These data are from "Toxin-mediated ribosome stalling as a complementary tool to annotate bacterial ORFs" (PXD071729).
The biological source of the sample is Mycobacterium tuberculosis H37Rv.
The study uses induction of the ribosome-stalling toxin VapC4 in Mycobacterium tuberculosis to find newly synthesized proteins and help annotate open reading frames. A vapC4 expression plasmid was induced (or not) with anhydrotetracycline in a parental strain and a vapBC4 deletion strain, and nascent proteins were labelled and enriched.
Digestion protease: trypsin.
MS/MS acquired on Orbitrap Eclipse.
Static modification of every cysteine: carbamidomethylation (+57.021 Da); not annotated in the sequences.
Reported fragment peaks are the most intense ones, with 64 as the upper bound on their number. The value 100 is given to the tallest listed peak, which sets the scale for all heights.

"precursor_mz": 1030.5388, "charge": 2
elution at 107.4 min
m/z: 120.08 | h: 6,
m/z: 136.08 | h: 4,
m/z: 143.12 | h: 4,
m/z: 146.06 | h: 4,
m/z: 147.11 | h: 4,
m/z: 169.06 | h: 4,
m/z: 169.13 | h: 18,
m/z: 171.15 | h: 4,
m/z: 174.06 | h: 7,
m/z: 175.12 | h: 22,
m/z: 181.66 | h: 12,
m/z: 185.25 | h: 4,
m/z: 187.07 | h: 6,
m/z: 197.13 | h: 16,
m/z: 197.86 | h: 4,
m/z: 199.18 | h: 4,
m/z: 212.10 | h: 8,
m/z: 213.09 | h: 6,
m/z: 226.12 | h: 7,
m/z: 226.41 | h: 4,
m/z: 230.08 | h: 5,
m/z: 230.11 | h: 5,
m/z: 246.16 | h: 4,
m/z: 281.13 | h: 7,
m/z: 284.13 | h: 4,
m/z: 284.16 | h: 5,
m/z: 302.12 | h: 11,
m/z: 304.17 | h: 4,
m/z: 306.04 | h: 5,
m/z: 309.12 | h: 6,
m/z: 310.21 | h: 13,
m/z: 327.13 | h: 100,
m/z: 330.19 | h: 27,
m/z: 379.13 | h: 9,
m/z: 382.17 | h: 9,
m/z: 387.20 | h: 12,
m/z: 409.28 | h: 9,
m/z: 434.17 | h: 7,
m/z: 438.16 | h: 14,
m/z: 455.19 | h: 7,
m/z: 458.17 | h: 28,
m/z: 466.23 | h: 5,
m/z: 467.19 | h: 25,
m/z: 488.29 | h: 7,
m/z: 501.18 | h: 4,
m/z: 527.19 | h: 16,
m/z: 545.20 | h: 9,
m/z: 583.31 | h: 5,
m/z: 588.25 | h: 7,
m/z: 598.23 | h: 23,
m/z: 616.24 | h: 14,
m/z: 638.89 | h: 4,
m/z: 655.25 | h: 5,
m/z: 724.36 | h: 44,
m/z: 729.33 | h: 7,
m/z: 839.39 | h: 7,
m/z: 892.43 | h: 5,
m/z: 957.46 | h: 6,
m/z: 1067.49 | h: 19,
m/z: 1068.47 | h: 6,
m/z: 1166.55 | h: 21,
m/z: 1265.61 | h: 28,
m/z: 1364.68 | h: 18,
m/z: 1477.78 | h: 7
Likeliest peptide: EGLSPVIVVVNNDGYTVER (near certain)
Modified residues: none | Protein match: Alpha-keto-acid decarboxylase (kdc, P9WG37) | Residues: 462-480 | Species: Mycobacterium tuberculosis
Explained peaks:
m/z: 120.08 | h: 6 | ion: unassigned,
m/z: 136.08 | h: 4 | ion: imm Y,
m/z: 143.12 | h: 4 | ion: unassigned,
m/z: 146.06 | h: 4 | ion: unassigned,
m/z: 147.11 | h: 4 | ion: unassigned,
m/z: 169.06 | h: 4 | ion: b2-18,
m/z: 169.13 | h: 18 | ion: unassigned,
m/z: 171.15 | h: 4 | ion: unassigned,
m/z: 174.06 | h: 7 | ion: unassigned,
m/z: 175.12 | h: 22 | ion: y1,
m/z: 181.66 | h: 12 | ion: unassigned,
m/z: 185.25 | h: 4 | ion: unassigned,
m/z: 187.07 | h: 6 | ion: b2,
m/z: 197.13 | h: 16 | ion: unassigned,
m/z: 197.86 | h: 4 | ion: unassigned,
m/z: 199.18 | h: 4 | ion: unassigned,
m/z: 212.10 | h: 8 | ion: unassigned,
m/z: 213.09 | h: 6 | ion: unassigned,
m/z: 226.12 | h: 7 | ion: unassigned,
m/z: 226.41 | h: 4 | ion: unassigned,
m/z: 230.08 | h: 5 | ion: unassigned,
m/z: 230.11 | h: 5 | ion: unassigned,
m/z: 246.16 | h: 4 | ion: unassigned,
m/z: 281.13 | h: 7 | ion: unassigned,
m/z: 284.13 | h: 4 | ion: unassigned,
m/z: 284.16 | h: 5 | ion: int. SPV,
m/z: 302.12 | h: 11 | ion: unassigned,
m/z: 304.17 | h: 4 | ion: unassigned,
m/z: 306.04 | h: 5 | ion: unassigned,
m/z: 309.12 | h: 6 | ion: unassigned,
m/z: 310.21 | h: 13 | ion: int. PVI,
m/z: 327.13 | h: 100 | ion: unassigned,
m/z: 330.19 | h: 27 | ion: unassigned,
m/z: 379.13 | h: 9 | ion: unassigned,
m/z: 382.17 | h: 9 | ion: unassigned,
m/z: 387.20 | h: 12 | ion: unassigned,
m/z: 409.28 | h: 9 | ion: int. PVIV,
m/z: 434.17 | h: 7 | ion: unassigned,
m/z: 438.16 | h: 14 | ion: unassigned,
m/z: 455.19 | h: 7 | ion: unassigned,
m/z: 458.17 | h: 28 | ion: unassigned,
m/z: 466.23 | h: 5 | ion: b5-18,
m/z: 467.19 | h: 25 | ion: unassigned,
m/z: 488.29 | h: 7 | ion: unassigned,
m/z: 501.18 | h: 4 | ion: unassigned,
m/z: 527.19 | h: 16 | ion: unassigned,
m/z: 545.20 | h: 9 | ion: unassigned,
m/z: 583.31 | h: 5 | ion: b6,
m/z: 588.25 | h: 7 | ion: unassigned,
m/z: 598.23 | h: 23 | ion: unassigned,
m/z: 616.24 | h: 14 | ion: unassigned,
m/z: 638.89 | h: 4 | ion: unassigned,
m/z: 655.25 | h: 5 | ion: unassigned,
m/z: 724.36 | h: 44 | ion: y6,
m/z: 729.33 | h: 7 | ion: unassigned,
m/z: 839.39 | h: 7 | ion: y7,
m/z: 892.43 | h: 5 | ion: unassigned,
m/z: 957.46 | h: 6 | ion: unassigned,
m/z: 1067.49 | h: 19 | ion: y9,
m/z: 1068.47 | h: 6 | ion: unassigned,
m/z: 1166.55 | h: 21 | ion: y10,
m/z: 1265.61 | h: 28 | ion: y11,
m/z: 1364.68 | h: 18 | ion: y12,
m/z: 1477.78 | h: 7 | ion: y13